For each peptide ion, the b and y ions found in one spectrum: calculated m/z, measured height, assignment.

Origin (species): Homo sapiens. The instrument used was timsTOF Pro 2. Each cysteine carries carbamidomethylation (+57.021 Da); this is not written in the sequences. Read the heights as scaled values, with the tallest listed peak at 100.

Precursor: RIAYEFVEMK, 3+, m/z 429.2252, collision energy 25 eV
278.15 36% "y2"
341.23 52% "b3"
407.20 45% "y3"
504.29 56% "b4"
506.26 52% "y4"
570.28 28% "b9 2+"
633.34 100% "b5"
653.33 41% "y5"
780.40 54% "b6"
782.38 22% "y6"
945.44 28% "y7"

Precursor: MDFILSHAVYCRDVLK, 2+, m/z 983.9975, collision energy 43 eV
394.14 100% "b3"
790.42 44% "y6"
844.40 73% "b7"
953.49 27% "y7"
1123.59 68% "y9"
1260.65 91% "y10"
1337.60 45% "b11"

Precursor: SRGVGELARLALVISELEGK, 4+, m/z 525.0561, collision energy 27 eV
333.18 40% "y3"
388.21 47% "y7 2+"
446.26 42% "y4"
457.25 22% "b5"
555.82 32% "b11 2+"
575.30 16% "y5"
586.29 32% "b6"
612.36 65% "b12 2+"
661.90 100% "b13 2+"
662.34 73% "y6"
718.44 38% "b14 2+"
761.96 39% "b15 2+"
775.42 41% "y7"
826.48 41% "b16 2+"
883.02 36% "b17 2+"
1110.64 7% "b11"

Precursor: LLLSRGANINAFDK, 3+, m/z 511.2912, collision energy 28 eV
409.21 47% "y3"
594.29 34% "y5"
653.35 87% "y12 2+"
693.38 50% "b13 2+"
709.89 100% "y13 2+"
825.49 45% "b8"
949.47 61% "y9"

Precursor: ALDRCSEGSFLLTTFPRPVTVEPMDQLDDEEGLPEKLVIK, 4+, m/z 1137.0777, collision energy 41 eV
472.35 48% "y4"
627.87 100% "y11 2+"
685.38 87% "y12 2+"
826.54 93% "y7"
832.36 11% "b7"
996.65 11% "y9"
1035.03 73% "y18 2+"
1239.13 48% "b22 2+"
1410.69 83% "b25 2+"
1484.78 55% "y13"

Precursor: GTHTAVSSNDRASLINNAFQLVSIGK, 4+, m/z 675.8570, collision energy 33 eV
397.18 28% "b4"
404.25 48% "y4"
468.22 41% "b5"
503.32 41% "y5"
567.29 48% "b6"
616.40 100% "y6"
642.80 57% "b13 2+"
652.37 25% "y12 2+"
654.32 42% "b7"
699.34 31% "b14 2+"
744.46 52% "y7"
755.88 43% "b15 2+"
812.91 28% "b16 2+"
855.40 28% "b9"
869.93 65% "b17 2+"
891.53 48% "y8"
905.45 38% "b18 2+"
962.57 16% "y9"
978.98 38% "b19 2+"
1043.01 33% "b20 2+"
1076.61 6% "y10"
1397.68 11% "b14"
1510.76 50% "b15"

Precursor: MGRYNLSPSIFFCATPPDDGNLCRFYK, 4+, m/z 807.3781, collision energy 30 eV
368.18 39% "b6 2+"
411.70 42% "b7 2+"
560.28 35% "b10 2+"
622.28 19% "b5"
633.82 39% "b11 2+"
692.82 29% "y11 2+"
707.35 37% "b12 2+"
735.36 31% "b6"
741.35 72% "y12 2+"
773.38 25% "y5"
787.37 41% "b13 2+"
791.87 38% "y13 2+"
822.39 30% "b7"
822.89 32% "b14 2+"
827.39 35% "y14 2+"
873.41 25% "b15 2+"
907.40 100% "y15 2+"
980.94 46% "y16 2+"
1006.48 19% "b9"
1054.47 63% "y17 2+"
1057.52 3% "y8"
1111.01 30% "y18 2+"
1119.56 36% "b10"
1154.53 29% "y19 2+"
1203.06 34% "y20 2+"
1246.57 30% "y21 2+"
1266.63 27% "b11"

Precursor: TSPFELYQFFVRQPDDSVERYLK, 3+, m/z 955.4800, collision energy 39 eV
505.27 92% "y8 2+"
562.25 69% "b5"
675.33 71% "b6"
675.34 46% "y11 2+"
753.39 87% "y12 2+"
802.92 59% "y13 2+"
807.47 72% "y6"
822.41 48% "b13 2+"
876.46 95% "y14 2+"
894.50 80% "y7"
949.99 69% "y15 2+"
966.46 60% "b8"
1014.02 82% "y16 2+"
1095.55 98% "y17 2+"
1113.53 51% "b9"
1152.09 98% "y18 2+"
1216.62 100% "y19 2+"
1221.59 84% "b20 2+"
1290.15 42% "y20 2+"
1338.68 83% "y21 2+"
1349.67 20% "y11"

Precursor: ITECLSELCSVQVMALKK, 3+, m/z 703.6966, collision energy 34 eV
275.21 70% "y2"
458.79 47% "y8 2+"
459.33 93% "y4"
504.21 53% "b4"
590.37 83% "y5"
617.30 41% "b5"
638.86 74% "y11 2+"
689.44 61% "y6"
703.38 100% "y12 2+"
704.33 64% "b6"
746.90 60% "y13 2+"
803.44 60% "y14 2+"
817.50 63% "y7"
833.37 72% "b7"
883.45 70% "y15 2+"
916.56 80% "y8"
946.46 72% "b8"
947.98 86% "y16 2+"
998.50 77% "y17 2+"
1003.60 63% "y9"
1163.63 53% "y10"

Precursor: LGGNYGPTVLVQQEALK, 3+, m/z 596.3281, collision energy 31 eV
408.23 100% "y7 2+"
460.28 83% "y4"
464.78 64% "y8 2+"
562.26 81% "b6"
564.83 59% "y10 2+"
588.34 42% "y5"
716.39 77% "y6"
815.46 29% "y7"
859.43 60% "b9"
928.55 48% "y8"
972.51 20% "b10"
1128.66 62% "y10"
1199.64 43% "b12"

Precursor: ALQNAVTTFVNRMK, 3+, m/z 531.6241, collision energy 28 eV
427.23 59% "b4"
434.25 22% "y3"
498.27 47% "b5"
498.77 60% "y8 2+"
548.30 14% "y4"
548.30 55% "y9 2+"
583.82 44% "y10 2+"
597.34 46% "b6"
640.84 23% "y11 2+"
647.37 69% "y5"
698.38 36% "b7"
704.87 100% "y12 2+"
761.41 42% "y13 2+"
794.43 41% "y6"
895.48 39% "y7"
996.53 41% "y8"
1095.60 26% "y9"
1166.64 23% "y10"

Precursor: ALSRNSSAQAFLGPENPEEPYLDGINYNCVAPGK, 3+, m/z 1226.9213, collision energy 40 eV
301.19 54% "y3"
372.22 53% "y4"
567.29 24% "b11 2+"
765.39 100% "b15 2+"
787.41 71% "b8"
908.43 55% "y8"
915.46 45% "b9"
935.46 60% "b18 2+"
986.50 58% "b10"
999.98 62% "b19 2+"
1018.48 39% "y18 2+"
1022.47 37% "y9"
1133.57 77% "b11"
1135.56 33% "y10"
1186.58 47% "b22 2+"
1192.58 63% "y11"
1217.06 70% "y22 2+"
1246.65 72% "b12"
1303.68 63% "b13"
1307.60 64% "y12"
1446.68 63% "y26 2+"
1467.70 60% "b27 2+"
1583.75 55% "y14"
1680.81 54% "y15"

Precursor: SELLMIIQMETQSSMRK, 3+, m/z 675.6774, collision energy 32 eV
217.08 37% "b2"
330.17 100% "b3"
419.22 58% "y7 2+"
434.25 27% "y3"
443.25 30% "b4"
521.29 43% "y4"
574.29 27% "b5"
608.32 31% "y5"
613.29 49% "y10 2+"
669.83 68% "y11 2+"
687.37 26% "b6"
726.37 59% "y12 2+"
736.38 14% "y6"
791.89 32% "y13 2+"
837.42 44% "y7"
848.43 60% "y14 2+"
904.98 83% "y15 2+"
928.52 30% "b8"
966.47 34% "y8"
969.50 31% "y16 2+"
1097.51 24% "y9"
1225.57 18% "y10"
1338.65 15% "y11"